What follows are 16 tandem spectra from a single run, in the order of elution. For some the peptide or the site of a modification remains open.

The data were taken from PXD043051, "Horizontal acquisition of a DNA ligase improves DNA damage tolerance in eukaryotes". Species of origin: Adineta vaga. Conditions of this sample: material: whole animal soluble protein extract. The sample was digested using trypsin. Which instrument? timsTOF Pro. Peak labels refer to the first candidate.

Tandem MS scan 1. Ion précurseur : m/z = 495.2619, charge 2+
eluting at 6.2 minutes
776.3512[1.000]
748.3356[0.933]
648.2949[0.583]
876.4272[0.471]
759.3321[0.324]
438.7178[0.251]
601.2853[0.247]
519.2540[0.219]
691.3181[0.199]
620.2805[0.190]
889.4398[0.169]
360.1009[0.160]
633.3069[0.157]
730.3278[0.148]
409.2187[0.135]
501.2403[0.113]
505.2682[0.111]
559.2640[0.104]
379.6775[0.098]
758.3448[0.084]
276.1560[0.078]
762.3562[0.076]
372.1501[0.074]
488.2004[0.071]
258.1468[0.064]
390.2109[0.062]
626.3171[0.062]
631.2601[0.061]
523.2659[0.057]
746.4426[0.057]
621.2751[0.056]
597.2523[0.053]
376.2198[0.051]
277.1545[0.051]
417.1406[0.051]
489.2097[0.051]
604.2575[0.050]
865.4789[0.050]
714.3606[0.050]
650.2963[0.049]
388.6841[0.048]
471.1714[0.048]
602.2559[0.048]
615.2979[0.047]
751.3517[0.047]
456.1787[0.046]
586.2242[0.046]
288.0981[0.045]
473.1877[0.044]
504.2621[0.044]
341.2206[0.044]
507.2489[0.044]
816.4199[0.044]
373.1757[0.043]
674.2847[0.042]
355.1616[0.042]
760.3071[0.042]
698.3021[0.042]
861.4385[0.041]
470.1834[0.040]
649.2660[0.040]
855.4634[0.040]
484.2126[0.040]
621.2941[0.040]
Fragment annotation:
m/z 276.1560: y2
m/z 504.2621: y4
m/z 633.3069: y5
m/z 748.3356: y6
m/z 876.4272: y7
m/z 438.7178: y7^2+
m/z 601.2853: b5
m/z 714.3606: b6
m/z 258.1468: y2-18
m/z 615.2979: y5-18
m/z 730.3278: y6-18
m/z 360.1009: int DED
m/z 473.1877: int DEDI
m/z 488.2004: int KDED
Peptide call: IKDEDIEK
Confidence: 0.95
Elemental formula: C42H72N10O17
Monoisotopic mass: 988.5077 Da
Share of listed intensity explained: 35%
Bond coverage: 6 of 7

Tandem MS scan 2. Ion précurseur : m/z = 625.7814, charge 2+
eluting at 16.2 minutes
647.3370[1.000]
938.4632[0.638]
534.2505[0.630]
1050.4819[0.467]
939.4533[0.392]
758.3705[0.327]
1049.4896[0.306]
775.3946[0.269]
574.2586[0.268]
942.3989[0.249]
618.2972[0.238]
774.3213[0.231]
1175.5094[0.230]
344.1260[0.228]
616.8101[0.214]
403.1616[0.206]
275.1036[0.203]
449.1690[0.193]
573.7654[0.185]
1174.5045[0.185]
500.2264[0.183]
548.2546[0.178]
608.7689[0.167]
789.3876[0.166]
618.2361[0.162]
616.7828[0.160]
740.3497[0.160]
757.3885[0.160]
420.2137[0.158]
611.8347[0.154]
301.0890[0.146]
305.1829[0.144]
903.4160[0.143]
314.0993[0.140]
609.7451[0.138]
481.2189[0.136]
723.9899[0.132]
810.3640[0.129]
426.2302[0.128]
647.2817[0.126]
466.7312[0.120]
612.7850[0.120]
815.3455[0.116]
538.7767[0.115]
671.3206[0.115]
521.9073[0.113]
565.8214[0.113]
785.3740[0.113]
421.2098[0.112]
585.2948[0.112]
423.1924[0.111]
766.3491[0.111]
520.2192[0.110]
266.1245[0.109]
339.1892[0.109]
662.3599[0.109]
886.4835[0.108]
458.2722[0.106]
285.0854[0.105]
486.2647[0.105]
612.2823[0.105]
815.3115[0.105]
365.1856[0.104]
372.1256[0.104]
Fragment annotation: nothing assigned
Peptide call: none found

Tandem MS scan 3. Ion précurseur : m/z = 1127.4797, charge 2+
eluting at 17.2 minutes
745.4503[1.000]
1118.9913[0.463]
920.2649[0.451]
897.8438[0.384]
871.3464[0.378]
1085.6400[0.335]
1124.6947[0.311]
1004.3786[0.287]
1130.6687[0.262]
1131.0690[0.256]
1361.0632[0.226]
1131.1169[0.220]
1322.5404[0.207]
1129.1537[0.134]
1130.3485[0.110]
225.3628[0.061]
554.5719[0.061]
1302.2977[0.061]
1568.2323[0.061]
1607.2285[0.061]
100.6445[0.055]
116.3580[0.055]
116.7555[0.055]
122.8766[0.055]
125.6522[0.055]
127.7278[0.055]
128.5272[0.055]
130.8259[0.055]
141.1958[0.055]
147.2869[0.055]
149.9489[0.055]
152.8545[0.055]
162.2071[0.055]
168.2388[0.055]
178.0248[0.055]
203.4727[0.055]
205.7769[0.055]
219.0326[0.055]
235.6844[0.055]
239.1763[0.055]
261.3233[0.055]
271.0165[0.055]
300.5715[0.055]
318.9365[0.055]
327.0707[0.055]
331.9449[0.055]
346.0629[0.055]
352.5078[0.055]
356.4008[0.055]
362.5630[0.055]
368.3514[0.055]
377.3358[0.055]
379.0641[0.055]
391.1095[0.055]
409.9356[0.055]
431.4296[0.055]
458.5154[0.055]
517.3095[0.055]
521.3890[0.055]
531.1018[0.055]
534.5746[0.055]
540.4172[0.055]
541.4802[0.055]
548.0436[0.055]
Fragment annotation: nothing assigned
Peptide call: not identified

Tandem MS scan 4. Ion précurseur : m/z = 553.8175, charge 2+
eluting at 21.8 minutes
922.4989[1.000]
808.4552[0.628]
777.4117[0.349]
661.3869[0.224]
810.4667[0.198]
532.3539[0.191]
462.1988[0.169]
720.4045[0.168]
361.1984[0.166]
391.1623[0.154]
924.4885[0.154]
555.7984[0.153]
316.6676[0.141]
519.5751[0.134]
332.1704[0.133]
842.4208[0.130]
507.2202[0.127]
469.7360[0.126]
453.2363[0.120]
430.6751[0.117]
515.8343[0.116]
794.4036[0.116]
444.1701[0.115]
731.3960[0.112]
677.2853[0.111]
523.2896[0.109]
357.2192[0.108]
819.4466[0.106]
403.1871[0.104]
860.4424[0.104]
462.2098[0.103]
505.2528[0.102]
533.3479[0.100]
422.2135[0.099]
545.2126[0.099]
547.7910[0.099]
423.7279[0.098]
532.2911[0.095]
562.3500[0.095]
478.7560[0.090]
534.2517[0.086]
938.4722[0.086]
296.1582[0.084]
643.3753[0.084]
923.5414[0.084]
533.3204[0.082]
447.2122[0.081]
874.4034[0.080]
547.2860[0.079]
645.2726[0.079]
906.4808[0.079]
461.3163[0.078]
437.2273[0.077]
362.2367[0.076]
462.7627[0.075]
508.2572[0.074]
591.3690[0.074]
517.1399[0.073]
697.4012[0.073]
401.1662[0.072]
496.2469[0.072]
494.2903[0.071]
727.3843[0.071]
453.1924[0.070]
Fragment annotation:
m/z 362.2367: y3
m/z 461.3163: y4
m/z 532.3539: y5
m/z 661.3869: y6
m/z 808.4552: y7
m/z 922.4989: y8
m/z 643.3753: y6-18
m/z 453.2363: y8-17^2+
m/z 727.3843: b7-18
m/z 391.1623: int NFE
m/z 462.1988: int NFEA
Peptide call: AINFEAVSKK
Confidence: 0.95
Elemental formula: C50H83N13O15
Monoisotopic mass: 1105.6132 Da
Share of listed intensity explained: 33%
Bond coverage: 6 of 9

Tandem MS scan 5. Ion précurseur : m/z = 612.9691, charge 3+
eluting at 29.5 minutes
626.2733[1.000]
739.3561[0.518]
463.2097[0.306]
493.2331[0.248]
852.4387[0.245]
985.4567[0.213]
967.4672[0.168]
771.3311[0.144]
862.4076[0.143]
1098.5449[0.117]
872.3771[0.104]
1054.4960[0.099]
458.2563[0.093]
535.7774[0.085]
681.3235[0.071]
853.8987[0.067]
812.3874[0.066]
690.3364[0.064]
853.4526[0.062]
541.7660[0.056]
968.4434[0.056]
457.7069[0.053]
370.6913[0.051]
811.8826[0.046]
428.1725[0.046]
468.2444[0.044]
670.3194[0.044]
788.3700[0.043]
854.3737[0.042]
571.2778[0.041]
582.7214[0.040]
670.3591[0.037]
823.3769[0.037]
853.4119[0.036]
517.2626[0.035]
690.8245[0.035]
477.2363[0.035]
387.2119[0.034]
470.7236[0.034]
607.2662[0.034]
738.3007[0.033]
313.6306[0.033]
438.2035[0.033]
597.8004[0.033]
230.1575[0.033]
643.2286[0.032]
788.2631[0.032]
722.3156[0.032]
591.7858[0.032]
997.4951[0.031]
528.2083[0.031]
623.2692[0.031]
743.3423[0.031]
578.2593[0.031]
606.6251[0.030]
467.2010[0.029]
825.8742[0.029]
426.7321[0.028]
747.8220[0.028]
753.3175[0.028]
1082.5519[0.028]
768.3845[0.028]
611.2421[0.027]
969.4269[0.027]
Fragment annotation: nothing assigned
Peptide call: unidentified

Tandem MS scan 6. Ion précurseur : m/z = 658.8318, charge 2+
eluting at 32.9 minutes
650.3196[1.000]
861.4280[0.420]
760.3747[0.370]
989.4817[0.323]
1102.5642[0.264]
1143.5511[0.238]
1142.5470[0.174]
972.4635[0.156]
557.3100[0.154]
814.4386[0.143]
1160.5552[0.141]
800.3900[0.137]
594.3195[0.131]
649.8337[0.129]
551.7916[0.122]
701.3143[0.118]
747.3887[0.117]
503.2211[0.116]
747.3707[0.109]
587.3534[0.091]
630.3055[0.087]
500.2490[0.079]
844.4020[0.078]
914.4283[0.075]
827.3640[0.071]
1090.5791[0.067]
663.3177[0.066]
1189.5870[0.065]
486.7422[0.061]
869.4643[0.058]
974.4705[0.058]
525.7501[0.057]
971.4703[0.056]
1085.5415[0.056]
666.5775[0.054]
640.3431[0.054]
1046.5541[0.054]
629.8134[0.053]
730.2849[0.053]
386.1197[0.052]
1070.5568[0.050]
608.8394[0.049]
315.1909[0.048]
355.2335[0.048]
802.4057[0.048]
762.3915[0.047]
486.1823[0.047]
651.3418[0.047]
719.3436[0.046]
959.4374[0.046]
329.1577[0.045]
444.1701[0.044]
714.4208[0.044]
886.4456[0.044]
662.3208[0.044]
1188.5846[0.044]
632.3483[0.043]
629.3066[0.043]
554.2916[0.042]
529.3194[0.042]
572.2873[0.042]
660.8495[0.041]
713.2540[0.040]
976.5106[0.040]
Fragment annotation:
m/z 814.4386: y7
m/z 974.4705: y8
m/z 1160.5552: y9
m/z 503.2211: b3
m/z 701.3143: b5
m/z 800.3900: b6
m/z 914.4283: b7
m/z 1142.5470: b9
m/z 500.2490: y4-17
m/z 486.1823: b3-17
m/z 315.1909: a2
m/z 649.8337: parent-18^2+
m/z 650.3196: parent-17^2+
m/z 444.1701: int WC(cam)P
m/z 1143.5511: b9 isotope
Peptide call: RWC(cam)PTVNLDR
Confidence: 0.95
Elemental formula: C56H89N19O16S
Monoisotopic mass: 1315.6455 Da
Share of listed intensity explained: 38%
Bond coverage: 7 of 9
Another precursor seems to contribute: TLIQNC(cam)GGNVIK (2+), giving y6 587.3534, b8 844.4020, y8 861.4280, y9 989.4817, y10 1102.5642

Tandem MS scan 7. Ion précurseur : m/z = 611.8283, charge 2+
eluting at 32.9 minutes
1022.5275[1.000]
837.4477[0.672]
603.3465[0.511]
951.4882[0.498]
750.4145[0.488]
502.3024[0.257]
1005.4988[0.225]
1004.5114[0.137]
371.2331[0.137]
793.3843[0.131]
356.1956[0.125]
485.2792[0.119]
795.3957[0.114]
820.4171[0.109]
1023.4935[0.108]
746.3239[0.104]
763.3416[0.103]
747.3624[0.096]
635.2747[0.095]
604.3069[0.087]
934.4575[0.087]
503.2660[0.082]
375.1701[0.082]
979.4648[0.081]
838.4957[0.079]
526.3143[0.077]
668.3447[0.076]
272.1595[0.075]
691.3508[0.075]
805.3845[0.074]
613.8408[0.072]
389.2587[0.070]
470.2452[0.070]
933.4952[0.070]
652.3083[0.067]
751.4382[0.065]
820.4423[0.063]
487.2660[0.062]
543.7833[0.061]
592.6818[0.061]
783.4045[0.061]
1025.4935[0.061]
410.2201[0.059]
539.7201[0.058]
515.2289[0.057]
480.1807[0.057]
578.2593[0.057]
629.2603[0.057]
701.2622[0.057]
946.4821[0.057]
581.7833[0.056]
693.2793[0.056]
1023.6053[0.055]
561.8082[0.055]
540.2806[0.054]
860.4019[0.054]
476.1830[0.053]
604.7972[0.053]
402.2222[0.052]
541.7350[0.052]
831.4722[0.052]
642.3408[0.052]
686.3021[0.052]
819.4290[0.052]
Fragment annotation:
m/z 502.3024: y4
m/z 603.3465: y5
m/z 750.4145: y6
m/z 837.4477: y7
m/z 951.4882: y8
m/z 1022.5275: y9
m/z 272.1595: b3
m/z 371.2331: y3-17
m/z 819.4290: y7-18
m/z 820.4171: y7-17
m/z 410.2201: y7-18^2+
m/z 934.4575: y8-17
m/z 1004.5114: y9-18
m/z 1005.4988: y9-17
m/z 356.1956: int NQL
Peptide call: TVANSFTNQLK
Confidence: 0.98
Elemental formula: C53H87N15O18
Monoisotopic mass: 1221.6354 Da
Share of listed intensity explained: 56%
Bond coverage: 6 of 10

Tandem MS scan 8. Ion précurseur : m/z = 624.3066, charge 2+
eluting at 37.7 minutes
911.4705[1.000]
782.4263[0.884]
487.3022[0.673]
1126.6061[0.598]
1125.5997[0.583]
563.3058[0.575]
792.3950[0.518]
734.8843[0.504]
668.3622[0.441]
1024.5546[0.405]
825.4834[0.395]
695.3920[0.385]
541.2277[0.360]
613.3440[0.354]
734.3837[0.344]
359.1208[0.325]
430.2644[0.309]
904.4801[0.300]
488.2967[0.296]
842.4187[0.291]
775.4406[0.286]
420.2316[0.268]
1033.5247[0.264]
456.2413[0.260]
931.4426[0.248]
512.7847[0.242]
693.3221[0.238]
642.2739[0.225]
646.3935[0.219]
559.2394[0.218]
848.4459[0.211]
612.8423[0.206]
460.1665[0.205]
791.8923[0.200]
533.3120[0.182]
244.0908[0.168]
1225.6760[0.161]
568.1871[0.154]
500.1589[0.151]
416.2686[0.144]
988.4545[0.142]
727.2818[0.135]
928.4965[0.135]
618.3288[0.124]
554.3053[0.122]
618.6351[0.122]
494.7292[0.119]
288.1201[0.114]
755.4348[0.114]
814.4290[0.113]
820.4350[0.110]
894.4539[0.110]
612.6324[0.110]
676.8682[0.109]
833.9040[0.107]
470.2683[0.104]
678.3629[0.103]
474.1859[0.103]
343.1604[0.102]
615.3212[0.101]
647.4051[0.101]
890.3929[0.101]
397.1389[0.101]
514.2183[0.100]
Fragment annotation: nothing assigned
Peptide call: not identified
Part of the spectrum fits: DATDDQVTIESAHAIQR (3+), giving b3 288.1201, y4 487.3022, y6 695.3920, y7 782.4263, y8 911.4705, y9 1024.5546, y10 1125.5997

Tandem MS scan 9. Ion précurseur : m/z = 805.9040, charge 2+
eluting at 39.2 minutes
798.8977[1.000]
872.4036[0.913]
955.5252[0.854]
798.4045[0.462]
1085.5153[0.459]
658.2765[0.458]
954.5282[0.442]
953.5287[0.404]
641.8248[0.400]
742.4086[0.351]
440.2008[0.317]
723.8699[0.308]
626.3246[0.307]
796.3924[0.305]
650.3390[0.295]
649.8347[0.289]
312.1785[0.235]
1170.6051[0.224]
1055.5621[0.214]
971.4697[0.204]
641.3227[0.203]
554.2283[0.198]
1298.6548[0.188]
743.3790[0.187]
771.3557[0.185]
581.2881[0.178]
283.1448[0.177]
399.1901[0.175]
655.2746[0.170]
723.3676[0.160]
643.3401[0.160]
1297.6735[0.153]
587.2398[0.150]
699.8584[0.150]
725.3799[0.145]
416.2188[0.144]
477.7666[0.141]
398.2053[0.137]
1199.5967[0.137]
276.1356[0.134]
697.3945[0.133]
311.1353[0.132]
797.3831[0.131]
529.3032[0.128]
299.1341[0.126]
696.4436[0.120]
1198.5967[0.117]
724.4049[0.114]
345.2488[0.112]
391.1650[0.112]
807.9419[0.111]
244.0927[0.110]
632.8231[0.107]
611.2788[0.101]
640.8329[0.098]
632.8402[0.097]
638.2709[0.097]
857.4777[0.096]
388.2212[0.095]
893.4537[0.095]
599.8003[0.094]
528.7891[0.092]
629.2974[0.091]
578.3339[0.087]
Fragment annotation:
m/z 312.1785: y2
m/z 587.2398: y4
m/z 658.2765: y5
m/z 771.3557: y6
m/z 872.4036: y7
m/z 971.4697: y8
m/z 1085.5153: y9
m/z 1198.5967: y10
m/z 599.8003: y10^2+
m/z 953.5287: b9
m/z 797.3831: parent-17^2+
m/z 954.5282: b9 isotope
m/z 1199.5967: y10 isotope
Peptide call: (pyro)-QSTILNVTLAC(cam)DHR
Confidence: 0.95
Elemental formula: C67H111N21O23S
Monoisotopic mass: 1609.7882 Da
Share of listed intensity explained: 27%
Bond coverage: 8 of 13

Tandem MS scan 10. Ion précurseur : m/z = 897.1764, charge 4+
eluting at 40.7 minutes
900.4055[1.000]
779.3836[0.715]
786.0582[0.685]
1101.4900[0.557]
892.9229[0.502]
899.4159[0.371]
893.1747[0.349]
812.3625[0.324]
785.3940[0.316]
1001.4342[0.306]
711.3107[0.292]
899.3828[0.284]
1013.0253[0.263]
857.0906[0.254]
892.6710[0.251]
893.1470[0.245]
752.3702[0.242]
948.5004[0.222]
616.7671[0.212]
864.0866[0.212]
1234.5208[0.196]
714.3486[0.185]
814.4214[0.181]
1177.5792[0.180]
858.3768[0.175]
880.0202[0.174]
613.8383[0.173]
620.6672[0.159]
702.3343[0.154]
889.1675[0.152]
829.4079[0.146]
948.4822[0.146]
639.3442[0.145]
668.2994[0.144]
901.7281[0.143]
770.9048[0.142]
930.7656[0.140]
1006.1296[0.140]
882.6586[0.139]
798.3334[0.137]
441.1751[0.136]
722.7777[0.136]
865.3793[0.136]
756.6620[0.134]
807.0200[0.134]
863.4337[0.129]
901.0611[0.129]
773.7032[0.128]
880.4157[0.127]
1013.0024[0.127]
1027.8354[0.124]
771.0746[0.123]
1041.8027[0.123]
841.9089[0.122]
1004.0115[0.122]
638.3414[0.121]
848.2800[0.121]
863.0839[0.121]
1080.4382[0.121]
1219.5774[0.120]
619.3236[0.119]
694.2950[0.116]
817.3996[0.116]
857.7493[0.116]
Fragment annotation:
m/z 711.3107: y6
m/z 812.3625: y7
m/z 899.3828: y8
m/z 1101.4900: y10
m/z 616.7671: y11^2+
m/z 948.4822: b18^2+
m/z 1177.5792: b22^2+
m/z 785.3940: b22^3+
m/z 694.2950: y6-17
m/z 613.8383: b11-18^2+
m/z 1004.0115: b19-17^2+
m/z 892.6710: parent-18^4+
m/z 892.9229: parent-17^4+
m/z 893.1747: parent-17^4+ isotope
Peptide call: IRPEHLSNPSIHSASPTAQDNTMTTSTAC(cam)AFDK
Confidence: 0.60

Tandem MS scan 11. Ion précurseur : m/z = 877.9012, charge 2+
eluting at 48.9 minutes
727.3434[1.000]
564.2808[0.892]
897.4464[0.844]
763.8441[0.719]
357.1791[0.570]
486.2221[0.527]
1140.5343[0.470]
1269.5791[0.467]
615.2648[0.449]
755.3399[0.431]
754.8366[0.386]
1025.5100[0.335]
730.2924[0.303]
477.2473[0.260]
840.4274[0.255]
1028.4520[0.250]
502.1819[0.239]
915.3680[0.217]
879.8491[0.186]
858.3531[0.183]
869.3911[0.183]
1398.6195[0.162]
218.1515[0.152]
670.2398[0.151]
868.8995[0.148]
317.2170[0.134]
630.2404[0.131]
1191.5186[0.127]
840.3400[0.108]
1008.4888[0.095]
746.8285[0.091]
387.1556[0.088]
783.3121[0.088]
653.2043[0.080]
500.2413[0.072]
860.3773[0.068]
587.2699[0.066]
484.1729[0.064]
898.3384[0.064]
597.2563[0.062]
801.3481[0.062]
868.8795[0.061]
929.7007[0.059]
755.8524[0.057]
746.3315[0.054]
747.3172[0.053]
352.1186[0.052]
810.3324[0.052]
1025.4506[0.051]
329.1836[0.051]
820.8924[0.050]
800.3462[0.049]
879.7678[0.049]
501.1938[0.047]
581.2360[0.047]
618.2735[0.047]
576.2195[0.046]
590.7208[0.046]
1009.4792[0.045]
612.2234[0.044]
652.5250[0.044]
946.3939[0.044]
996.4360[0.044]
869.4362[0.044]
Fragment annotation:
m/z 218.1515: y2
m/z 317.2170: y3
m/z 477.2473: y4
m/z 564.2808: y5
m/z 727.3434: y6
m/z 840.4274: y7
m/z 763.8441: y13^2+
m/z 915.3680: b8
m/z 1028.4520: b9
m/z 1191.5186: b10
m/z 754.8366: y13-18^2+
m/z 898.3384: b8-17
m/z 868.8995: parent-18^2+
m/z 869.3911: parent-17^2+
m/z 357.1791: int INE
m/z 486.2221: int INEE
m/z 755.3399: y13-18^2+ isotope
Peptide call: DINEEDQALYSC(cam)VAK
Confidence: 0.95
Elemental formula: C73H115N19O29S
Monoisotopic mass: 1753.7829 Da
Share of listed intensity explained: 51%
Bond coverage: 7 of 14

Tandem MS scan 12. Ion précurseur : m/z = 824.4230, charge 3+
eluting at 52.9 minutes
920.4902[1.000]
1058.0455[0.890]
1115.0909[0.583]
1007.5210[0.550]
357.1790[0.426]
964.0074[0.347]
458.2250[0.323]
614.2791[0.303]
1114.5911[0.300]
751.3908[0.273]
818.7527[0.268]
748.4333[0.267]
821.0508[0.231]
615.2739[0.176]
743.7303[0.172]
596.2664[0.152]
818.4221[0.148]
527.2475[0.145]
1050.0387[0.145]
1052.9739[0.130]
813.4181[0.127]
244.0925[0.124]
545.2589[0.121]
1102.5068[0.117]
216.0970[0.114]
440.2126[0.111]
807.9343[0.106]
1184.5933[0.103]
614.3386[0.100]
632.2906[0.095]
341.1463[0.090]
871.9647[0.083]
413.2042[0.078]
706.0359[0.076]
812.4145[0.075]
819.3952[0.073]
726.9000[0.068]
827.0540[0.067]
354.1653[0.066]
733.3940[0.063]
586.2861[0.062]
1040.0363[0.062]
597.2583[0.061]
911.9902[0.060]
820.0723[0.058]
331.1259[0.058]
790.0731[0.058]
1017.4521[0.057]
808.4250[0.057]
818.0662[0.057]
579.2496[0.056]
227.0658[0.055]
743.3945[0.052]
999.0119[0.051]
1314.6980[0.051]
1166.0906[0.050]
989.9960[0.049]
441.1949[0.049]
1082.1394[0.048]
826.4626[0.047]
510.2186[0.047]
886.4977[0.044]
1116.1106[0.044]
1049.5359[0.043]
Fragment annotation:
m/z 748.4333: y6
m/z 920.4902: y16^2+
m/z 964.0074: y17^2+
m/z 1007.5210: y18^2+
m/z 1058.0455: y19^2+
m/z 1114.5911: y20^2+
m/z 743.3945: y20^3+
m/z 244.0925: b2
m/z 357.1790: b3
m/z 458.2250: b4
m/z 545.2589: b5
m/z 632.2906: b6
m/z 911.9902: y16-17^2+
m/z 999.0119: y18-17^2+
m/z 1049.5359: y19-17^2+
m/z 227.0658: b2-17
m/z 440.2126: b4-18
m/z 441.1949: b4-17
m/z 527.2475: b5-18
m/z 614.2791: b6-18
m/z 216.0970: a2
m/z 818.4221: parent-18^3+
m/z 818.7527: parent-17^3+
m/z 1115.0909: y20^2+ isotope
Peptide call: NEITSSSQIPSINTNHPSIIYR
Confidence: 0.90
Elemental formula: C106H171N31O37
Monoisotopic mass: 2470.2452 Da
Share of listed intensity explained: 64%
Bond coverage: 6 of 21

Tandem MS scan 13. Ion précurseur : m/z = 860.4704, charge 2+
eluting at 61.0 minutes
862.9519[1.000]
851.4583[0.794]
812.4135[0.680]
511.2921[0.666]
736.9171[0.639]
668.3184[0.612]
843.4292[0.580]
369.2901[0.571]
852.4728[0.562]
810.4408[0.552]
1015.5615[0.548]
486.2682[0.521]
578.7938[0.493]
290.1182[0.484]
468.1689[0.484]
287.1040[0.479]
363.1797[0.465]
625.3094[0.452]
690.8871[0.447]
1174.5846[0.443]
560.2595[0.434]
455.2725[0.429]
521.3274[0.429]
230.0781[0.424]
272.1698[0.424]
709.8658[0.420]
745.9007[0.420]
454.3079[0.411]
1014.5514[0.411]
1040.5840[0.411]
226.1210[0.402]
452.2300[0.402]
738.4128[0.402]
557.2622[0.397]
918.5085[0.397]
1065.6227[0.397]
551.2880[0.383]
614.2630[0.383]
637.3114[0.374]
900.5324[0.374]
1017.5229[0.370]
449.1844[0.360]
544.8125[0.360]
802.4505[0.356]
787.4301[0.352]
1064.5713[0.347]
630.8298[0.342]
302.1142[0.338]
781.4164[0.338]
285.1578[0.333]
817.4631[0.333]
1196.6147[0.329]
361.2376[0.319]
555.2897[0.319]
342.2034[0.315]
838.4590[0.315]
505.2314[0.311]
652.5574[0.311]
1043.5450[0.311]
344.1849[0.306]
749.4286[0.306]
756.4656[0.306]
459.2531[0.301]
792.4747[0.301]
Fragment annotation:
m/z 272.1698: y2
m/z 1014.5514: y9
m/z 555.2897: y5-17
m/z 851.4583: parent-18^2+
Peptide call: TFSLEKDLITNVSPR
Confidence: 0.45

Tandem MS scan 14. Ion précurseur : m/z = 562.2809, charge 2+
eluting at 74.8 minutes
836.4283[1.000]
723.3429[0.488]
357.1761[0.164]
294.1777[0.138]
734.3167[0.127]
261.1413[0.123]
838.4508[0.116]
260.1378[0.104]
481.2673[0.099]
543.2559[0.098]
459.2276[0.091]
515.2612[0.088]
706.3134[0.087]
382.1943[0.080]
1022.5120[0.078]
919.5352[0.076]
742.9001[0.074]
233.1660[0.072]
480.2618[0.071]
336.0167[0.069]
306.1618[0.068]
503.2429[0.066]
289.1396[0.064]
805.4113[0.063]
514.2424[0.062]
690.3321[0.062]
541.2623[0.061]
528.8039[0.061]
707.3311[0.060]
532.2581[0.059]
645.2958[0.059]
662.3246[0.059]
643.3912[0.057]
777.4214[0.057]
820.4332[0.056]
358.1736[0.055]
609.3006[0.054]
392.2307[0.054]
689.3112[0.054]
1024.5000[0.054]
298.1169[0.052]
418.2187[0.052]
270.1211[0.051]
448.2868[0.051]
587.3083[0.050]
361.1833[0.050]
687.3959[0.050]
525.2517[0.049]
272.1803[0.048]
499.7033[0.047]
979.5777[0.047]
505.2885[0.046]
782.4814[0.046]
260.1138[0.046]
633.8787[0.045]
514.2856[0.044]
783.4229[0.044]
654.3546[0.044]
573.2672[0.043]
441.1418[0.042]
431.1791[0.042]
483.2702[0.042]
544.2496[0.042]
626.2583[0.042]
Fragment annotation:
m/z 294.1777: y2
m/z 480.2618: y3
m/z 609.3006: y4
m/z 723.3429: y5
m/z 836.4283: y6
m/z 1022.5120: y7
m/z 515.2612: b4
m/z 706.3134: y5-17
m/z 503.2429: y7-17^2+
m/z 270.1211: b2-18
m/z 260.1378: a2
m/z 357.1761: int LNE
m/z 543.2559: int WLNE
Peptide call: TWLNEWFK
Confidence: 0.98
Elemental formula: C56H74N12O13
Monoisotopic mass: 1122.5498 Da
Share of listed intensity explained: 45%
Bond coverage: 6 of 7

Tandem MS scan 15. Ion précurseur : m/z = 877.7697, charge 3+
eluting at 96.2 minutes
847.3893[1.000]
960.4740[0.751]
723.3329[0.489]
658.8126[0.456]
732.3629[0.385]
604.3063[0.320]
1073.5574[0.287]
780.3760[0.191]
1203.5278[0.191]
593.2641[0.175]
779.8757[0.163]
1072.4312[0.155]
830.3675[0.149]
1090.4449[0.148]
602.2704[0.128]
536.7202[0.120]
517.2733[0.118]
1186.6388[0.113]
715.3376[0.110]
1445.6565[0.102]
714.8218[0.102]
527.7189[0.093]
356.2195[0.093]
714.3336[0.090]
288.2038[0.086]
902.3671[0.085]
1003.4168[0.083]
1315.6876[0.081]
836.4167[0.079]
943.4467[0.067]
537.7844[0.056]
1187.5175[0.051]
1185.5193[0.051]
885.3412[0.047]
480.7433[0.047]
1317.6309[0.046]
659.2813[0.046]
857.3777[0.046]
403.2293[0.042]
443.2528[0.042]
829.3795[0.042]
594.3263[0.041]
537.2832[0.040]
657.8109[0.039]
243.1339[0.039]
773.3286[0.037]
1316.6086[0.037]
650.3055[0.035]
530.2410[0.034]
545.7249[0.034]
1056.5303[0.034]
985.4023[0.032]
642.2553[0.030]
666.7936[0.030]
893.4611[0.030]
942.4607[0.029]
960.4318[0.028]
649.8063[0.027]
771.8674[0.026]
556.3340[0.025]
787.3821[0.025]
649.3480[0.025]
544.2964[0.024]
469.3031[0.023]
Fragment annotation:
m/z 288.2038: y2
m/z 960.4740: y8
m/z 480.7433: y8^2+
m/z 1073.5574: y9
m/z 537.2832: y9^2+
m/z 1315.6876: y11
m/z 1316.6086: b11
m/z 658.8126: b11^2+
m/z 779.8757: b13^2+
m/z 836.4167: b14^2+
m/z 942.4607: y8-18
m/z 943.4467: y8-17
m/z 1056.5303: y9-17
m/z 649.3480: y11-18^2+
m/z 649.8063: b11-18^2+
m/z 650.3055: b11-17^2+
m/z 356.2195: int LEI
m/z 780.3760: b13^2+ isotope
Peptide call: IDAM(ox)QNIEQRTLEIESDNNILR
Confidence: 0.30
Other contenders: IDAM(ox)QNIEQRTELIESDNNILR, 0.10

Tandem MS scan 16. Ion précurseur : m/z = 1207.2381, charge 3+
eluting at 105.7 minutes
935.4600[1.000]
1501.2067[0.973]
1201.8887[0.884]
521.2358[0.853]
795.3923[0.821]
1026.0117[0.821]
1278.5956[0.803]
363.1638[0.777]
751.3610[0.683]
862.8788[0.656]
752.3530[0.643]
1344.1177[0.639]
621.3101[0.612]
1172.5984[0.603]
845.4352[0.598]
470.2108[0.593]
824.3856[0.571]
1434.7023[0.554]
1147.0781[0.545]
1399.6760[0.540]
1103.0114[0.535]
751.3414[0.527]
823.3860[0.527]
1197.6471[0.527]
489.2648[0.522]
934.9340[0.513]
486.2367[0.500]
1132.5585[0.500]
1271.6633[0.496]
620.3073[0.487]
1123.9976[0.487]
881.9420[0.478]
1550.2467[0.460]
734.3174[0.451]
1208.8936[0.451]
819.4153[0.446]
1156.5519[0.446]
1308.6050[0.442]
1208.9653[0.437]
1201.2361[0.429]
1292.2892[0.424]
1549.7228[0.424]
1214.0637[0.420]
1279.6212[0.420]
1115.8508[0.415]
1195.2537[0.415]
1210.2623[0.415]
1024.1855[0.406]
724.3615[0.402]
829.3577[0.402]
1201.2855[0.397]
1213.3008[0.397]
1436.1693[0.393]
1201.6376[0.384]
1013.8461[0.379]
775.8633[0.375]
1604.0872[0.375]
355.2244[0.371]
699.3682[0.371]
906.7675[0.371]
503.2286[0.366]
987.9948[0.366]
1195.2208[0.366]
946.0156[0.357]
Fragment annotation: nothing assigned
Peptide call: unassigned
Part of the spectrum fits: FQSSAVMALQESC(cam)ESYLVGLFEDTNLC(cam)AIHAK (3+), giving b3 363.1638, b5 521.2358, b6 620.3073, b7 751.3414, b9 935.4600